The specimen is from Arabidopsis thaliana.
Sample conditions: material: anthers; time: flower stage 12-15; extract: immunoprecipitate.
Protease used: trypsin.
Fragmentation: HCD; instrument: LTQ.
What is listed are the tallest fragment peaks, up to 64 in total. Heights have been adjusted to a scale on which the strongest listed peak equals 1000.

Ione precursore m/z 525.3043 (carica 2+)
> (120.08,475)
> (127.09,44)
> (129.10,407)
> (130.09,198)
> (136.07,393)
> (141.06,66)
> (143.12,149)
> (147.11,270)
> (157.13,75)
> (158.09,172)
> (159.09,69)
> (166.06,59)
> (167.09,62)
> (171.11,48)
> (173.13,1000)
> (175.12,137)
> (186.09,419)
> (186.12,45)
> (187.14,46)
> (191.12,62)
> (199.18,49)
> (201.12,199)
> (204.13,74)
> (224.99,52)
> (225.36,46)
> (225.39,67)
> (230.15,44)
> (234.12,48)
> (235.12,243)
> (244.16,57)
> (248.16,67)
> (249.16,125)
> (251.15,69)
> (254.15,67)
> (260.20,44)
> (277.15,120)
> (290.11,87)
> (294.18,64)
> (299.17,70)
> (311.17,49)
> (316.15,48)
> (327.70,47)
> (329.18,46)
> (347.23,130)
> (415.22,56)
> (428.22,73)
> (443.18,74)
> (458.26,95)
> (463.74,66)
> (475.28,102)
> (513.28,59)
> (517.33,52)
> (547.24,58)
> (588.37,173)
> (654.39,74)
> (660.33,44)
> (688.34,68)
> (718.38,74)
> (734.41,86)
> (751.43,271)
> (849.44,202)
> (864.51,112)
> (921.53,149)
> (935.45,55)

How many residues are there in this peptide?
Residue count: 9.

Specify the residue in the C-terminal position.
Lysine, symbol K.

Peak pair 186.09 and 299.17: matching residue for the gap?
The residue mass of leucine or isoleucine (L/I) is 113.08, which matches the gap of 113.08.

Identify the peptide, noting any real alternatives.
1) (cam)-AGLYIQSLK: strong

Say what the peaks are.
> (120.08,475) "?"
> (127.09,44) "?"
> (129.10,407) "y1-H2O"
> (130.09,198) "y1-NH3"
> (136.07,393) "Y immonium"
> (141.06,66) "?"
> (143.12,149) "?"
> (147.11,270) "y1"
> (157.13,75) "?"
> (158.09,172) "a2"
> (159.09,69) "?"
> (166.06,59) "?"
> (167.09,62) "?"
> (171.11,48) "?"
> (173.13,1000) "?"
> (175.12,137) "?"
> (186.09,419) "b2"
> (186.12,45) "?"
> (187.14,46) "?"
> (191.12,62) "?"
> (199.18,49) "?"
> (201.12,199) "?"
> (204.13,74) "?"
> (224.99,52) "?"
> (225.36,46) "?"
> (225.39,67) "?"
> (230.15,44) "?"
> (234.12,48) "?"
> (235.12,243) "?"
> (244.16,57) "?"
> (248.16,67) "?"
> (249.16,125) "?"
> (251.15,69) "?"
> (254.15,67) "?"
> (260.20,44) "y2"
> (277.15,120) "?"
> (290.11,87) "?"
> (294.18,64) "?"
> (299.17,70) "b3"
> (311.17,49) "int IQS-H2O"
> (316.15,48) "?"
> (327.70,47) "?"
> (329.18,46) "int IQS"
> (347.23,130) "y3"
> (415.22,56) "?"
> (428.22,73) "?"
> (443.18,74) "?"
> (458.26,95) "y4-NH3"
> (463.74,66) "?"
> (475.28,102) "y4"
> (513.28,59) "?"
> (517.33,52) "?"
> (547.24,58) "?"
> (588.37,173) "y5"
> (654.39,74) "?"
> (660.33,44) "?"
> (688.34,68) "?"
> (718.38,74) "?"
> (734.41,86) "y6-NH3"
> (751.43,271) "y6"
> (849.44,202) "?"
> (864.51,112) "y7"
> (921.53,149) "y8"
> (935.45,55) "?"

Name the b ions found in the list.
b2 and b3.

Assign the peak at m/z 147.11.
Identity of m/z 147.11: y1 - the last residue (K), charge 1+.

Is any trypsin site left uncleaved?
It has none.

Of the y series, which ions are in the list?
y1, y2, y3, y4, y5, y6, y7 and y8.